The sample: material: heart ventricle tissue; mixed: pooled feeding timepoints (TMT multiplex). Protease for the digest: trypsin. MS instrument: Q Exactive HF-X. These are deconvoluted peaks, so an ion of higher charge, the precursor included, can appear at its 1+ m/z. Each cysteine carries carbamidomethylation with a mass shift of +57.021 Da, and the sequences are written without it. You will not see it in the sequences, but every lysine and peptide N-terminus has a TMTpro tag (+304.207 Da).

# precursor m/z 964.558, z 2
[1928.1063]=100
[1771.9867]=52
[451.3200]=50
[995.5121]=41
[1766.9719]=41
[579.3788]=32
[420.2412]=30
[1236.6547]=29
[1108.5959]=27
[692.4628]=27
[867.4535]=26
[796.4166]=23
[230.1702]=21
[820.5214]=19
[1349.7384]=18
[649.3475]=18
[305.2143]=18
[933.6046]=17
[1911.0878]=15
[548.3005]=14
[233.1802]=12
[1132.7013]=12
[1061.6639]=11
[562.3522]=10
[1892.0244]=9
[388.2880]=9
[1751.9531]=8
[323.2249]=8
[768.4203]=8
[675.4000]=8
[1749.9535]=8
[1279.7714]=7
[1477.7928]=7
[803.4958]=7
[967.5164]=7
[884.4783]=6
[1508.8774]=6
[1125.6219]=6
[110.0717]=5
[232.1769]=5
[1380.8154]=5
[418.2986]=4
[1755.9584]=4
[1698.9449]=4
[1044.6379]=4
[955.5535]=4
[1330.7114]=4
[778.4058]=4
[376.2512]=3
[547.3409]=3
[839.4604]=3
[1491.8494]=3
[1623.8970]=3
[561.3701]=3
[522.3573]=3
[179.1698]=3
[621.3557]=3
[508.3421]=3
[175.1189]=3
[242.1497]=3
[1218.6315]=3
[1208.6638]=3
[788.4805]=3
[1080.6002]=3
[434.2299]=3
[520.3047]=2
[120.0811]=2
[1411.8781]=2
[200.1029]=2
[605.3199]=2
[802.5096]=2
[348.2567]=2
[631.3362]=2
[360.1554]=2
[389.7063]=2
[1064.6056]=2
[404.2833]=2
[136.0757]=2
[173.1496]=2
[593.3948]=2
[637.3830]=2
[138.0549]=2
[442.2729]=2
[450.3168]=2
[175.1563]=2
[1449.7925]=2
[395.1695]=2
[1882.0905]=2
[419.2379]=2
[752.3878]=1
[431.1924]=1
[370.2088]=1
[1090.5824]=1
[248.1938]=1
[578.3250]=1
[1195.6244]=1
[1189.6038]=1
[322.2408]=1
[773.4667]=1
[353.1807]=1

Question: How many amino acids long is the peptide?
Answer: 11 residues.

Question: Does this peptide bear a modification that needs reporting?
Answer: No reportable modification.

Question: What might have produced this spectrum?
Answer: DQTFAQLQIQK
How sure: confident

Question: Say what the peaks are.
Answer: {"y1": 451.3200, "y2": 579.3788, "y3": 692.4628, "y4": 820.5214, "y5": 933.6046, "y6": 1061.6639, "y7": 1132.7013, "y8": 1279.7714, "y9": 1380.8154, "y10": 1508.8774, "b1": 420.2412, "b2": 548.3005, "b3": 649.3475, "b4": 796.4166, "b5": 867.4535, "b6": 995.5121, "b7": 1108.5959, "b8": 1236.6547, "b9": 1349.7384, "b10": 1477.7928, "y2-H2O": 561.3701, "y2-NH3": 562.3522, "y4-H2O": 802.5096, "y4-NH3": 803.4958, "y6-NH3": 1044.6379, "y10-NH3": 1491.8494, "b3-H2O": 631.3362, "b4-H2O": 778.4058, "b7-H2O": 1090.5824, "a2": 520.3047, "a3": 621.3557, "a4": 768.4203, "a5": 839.4604, "a6": 967.5164, "a7": 1080.6002, "a8": 1208.6638, "p-H2O 2+": 955.5535, "p": 1928.1063, "internal AQ": 200.1029, "internal QL": 242.1497, "internal QLQ": 370.2088, "immonium F": 120.0811, "whole tag": 305.2143}

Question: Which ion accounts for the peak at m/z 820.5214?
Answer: The annotation at m/z 820.5214 is y4, which stands for the last 4 residues (QIQK), charge 1+.

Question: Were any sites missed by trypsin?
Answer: No, none.